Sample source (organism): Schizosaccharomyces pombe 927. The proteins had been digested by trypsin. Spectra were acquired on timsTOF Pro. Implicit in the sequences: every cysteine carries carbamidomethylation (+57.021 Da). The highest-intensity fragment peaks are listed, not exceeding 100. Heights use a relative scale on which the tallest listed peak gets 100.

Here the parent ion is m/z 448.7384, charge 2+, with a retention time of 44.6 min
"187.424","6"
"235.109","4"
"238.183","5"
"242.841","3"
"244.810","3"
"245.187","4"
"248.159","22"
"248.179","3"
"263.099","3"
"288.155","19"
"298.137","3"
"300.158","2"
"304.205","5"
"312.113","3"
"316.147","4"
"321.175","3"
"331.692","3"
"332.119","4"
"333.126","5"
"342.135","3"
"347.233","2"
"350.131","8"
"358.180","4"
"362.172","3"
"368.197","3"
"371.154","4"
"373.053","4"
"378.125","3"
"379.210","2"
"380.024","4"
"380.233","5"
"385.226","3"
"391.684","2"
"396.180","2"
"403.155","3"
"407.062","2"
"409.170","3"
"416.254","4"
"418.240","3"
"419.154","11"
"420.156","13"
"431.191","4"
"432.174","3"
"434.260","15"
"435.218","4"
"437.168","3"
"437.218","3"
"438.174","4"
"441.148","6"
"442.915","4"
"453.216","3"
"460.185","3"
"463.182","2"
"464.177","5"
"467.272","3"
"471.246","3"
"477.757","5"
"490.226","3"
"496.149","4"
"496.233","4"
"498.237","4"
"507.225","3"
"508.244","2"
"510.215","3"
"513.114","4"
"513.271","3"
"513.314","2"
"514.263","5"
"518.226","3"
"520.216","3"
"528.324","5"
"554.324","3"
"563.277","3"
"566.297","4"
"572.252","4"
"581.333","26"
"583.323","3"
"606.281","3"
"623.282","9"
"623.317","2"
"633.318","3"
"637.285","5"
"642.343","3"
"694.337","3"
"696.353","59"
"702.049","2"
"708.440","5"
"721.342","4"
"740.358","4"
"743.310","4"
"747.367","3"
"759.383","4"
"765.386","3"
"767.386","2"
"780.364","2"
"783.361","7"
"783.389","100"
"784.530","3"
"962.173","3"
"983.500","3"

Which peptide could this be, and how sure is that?
ISDFSVTK (99%)

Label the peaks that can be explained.
783.39 y7
696.35 y6
581.33 y5
248.16 y2
288.16 a3
434.26 y4
350.13 SDF internal
416.25 y4-H2O
316.15 b3
235.11 FS internal
298.14 b3-H2O
765.39 y7-H2O
437.17 SDFS internal
347.23 y3